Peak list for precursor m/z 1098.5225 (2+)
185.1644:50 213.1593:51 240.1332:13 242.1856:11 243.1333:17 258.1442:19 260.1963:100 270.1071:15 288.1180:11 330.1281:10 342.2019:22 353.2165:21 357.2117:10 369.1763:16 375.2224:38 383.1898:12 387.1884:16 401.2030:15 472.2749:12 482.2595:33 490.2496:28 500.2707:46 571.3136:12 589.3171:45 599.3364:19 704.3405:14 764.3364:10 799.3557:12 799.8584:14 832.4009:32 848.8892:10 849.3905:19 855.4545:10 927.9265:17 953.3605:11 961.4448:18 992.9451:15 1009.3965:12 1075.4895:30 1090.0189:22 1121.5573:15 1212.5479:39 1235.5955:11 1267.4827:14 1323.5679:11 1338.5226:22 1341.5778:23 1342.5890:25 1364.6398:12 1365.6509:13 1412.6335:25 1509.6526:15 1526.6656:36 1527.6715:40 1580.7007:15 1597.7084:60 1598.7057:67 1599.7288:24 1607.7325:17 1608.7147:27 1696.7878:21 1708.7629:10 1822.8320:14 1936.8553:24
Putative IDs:
1. VLESAVANAEHNEGADVDDLK (0.99)
Molecular formula: C91H146N26O37 | Monoisotopic mass: 2195.0342 Da | Error: -1.7 ppm | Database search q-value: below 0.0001 | From protein: Large ribosomal subunit protein uL22 (rplV, Q9HWE0) | Location: 50-70 | Taxon: Pseudomonas aeruginosa | Order not shown by the fragments: V1-L2, S4-A5, G14-A15, L20-K21
Explained peaks: 185.1644 = a2; 213.1593 = b2; 240.1332 = internal-SAV-18; 242.1856 = y2-18; 243.1333 = internal-LE; 258.1442 = internal-SAV; 260.1963 = y2; 270.1071 = internal-ESA-18; 288.1180 = internal-ESA; 330.1281 = internal-DVD; 342.2019 = b3; 357.2117 = y3-18; 375.2224 = y3; 387.1884 = internal-ESAV; 401.2030 = internal-LESA; 472.2749 = a5; 482.2595 = b5-18; 490.2496 = y4; 500.2707 = b5; 571.3136 = y5-18; 589.3171 = y5; 599.3364 = b6; 704.3405 = y6; 799.3557 = y15(2+); 799.8584 = y15(2+)+i; 832.4009 = y8; 848.8892 = y16(2+); 849.3905 = y16(2+)+i; 855.4545 = b9; 927.9265 = y18(2+); 961.4448 = y9; 1075.4895 = y10; 1090.0189 = precursor-17(2+); 1121.5573 = b11; 1212.5479 = y11; 1235.5955 = b12; 1323.5679 = y12-18; 1341.5778 = y12; 1342.5890 = y12+i; 1364.6398 = b13; 1365.6509 = b13+i; 1412.6335 = y13; 1509.6526 = y14-17; 1526.6656 = y14; 1527.6715 = y14+i; 1597.7084 = y15; 1598.7057 = y15+i; 1607.7325 = b16; 1696.7878 = y16; 1936.8553 = b19

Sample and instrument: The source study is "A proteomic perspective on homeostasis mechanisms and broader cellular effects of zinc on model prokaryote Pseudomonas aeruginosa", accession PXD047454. The specimen is from Pseudomonas aeruginosa PAO1. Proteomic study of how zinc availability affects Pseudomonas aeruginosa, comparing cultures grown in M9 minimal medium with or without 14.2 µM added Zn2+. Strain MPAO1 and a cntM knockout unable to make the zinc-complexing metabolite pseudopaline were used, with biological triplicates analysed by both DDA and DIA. The sample: material: cells; medium: M9 minimal medium; time: 16 h (mid-log phase). The protease here was trypsin. The instrument used was Q Exactive.